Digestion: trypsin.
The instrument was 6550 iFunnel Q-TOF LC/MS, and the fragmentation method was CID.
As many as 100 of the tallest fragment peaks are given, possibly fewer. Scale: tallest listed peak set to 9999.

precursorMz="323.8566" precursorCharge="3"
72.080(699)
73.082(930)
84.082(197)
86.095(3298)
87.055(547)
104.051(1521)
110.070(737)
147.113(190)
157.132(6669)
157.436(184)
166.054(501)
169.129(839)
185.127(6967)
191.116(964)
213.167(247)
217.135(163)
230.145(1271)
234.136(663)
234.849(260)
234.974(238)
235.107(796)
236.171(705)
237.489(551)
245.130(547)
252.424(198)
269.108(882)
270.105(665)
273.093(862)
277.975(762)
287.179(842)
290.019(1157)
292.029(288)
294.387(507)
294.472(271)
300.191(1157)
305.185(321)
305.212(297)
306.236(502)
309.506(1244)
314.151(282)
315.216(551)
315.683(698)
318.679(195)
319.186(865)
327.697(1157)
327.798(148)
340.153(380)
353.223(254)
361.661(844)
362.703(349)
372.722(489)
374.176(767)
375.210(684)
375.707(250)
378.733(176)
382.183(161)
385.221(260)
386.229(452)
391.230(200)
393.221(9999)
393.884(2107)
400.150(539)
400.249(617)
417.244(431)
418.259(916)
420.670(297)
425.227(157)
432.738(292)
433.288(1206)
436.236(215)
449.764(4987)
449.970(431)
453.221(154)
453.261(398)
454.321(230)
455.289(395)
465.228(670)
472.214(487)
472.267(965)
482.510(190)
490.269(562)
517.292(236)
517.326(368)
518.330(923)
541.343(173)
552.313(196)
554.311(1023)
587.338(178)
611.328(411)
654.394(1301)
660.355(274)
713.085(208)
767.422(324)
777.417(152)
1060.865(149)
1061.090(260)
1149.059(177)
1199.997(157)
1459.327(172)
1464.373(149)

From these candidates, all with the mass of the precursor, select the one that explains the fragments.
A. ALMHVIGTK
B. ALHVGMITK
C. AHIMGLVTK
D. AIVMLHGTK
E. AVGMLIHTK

A, i.e. ALMHVIGTK. Matches among the b and y ions: 10 for A, 4 for B, 4 for C, 5 for D and 4 for E.

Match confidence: high
Identified fragments: {"y7(2+)": 393.221, "b2": 185.127, "a2": 157.132, "y8(2+)": 449.764, "Imm-L/I": 86.095, "Imm-M": 104.051, "y6": 654.394, "y6(2+)": 327.697, "y4": 418.259, "MH internal": 269.108, "y6-17(2+)": 319.186, "Imm-H": 110.070, "Imm-V": 72.080, "y4-18": 400.249, "LM internal": 245.130, "y5": 517.326, "y7-18": 767.422, "y3": 305.185, "Imm-K-17": 84.082, "y1": 147.113, "LM-28 internal": 217.135, "b4": 453.221}